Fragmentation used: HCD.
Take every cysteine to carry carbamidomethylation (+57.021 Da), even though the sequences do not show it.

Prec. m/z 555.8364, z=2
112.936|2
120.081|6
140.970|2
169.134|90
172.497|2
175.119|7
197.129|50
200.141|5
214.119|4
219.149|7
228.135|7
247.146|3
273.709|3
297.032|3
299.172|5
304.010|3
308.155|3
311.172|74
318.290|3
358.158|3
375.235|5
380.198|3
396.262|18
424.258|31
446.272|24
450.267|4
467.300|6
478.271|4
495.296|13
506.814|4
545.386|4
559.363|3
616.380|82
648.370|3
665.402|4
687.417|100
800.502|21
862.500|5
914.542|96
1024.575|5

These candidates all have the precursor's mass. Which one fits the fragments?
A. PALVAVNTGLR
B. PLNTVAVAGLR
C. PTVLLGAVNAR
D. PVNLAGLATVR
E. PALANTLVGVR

Result: D, PVNLAGLATVR.

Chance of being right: 0.99
Matched peaks: 687.417 y7; 914.542 y9; 169.134 a2; 616.380 y6; 311.172 b3; 197.129 b2; 424.258 b4; 446.272 y4; 800.502 y8; 396.262 a4; 495.296 b5; 228.135 internal NL; 175.119 y1; 467.300 a5; 200.141 internal NL-CO; 299.172 internal NLA; 375.235 y3; 665.402 b7; 478.271 b5-NH3; 214.119 internal VN; 559.363 y5; 648.370 b7-NH3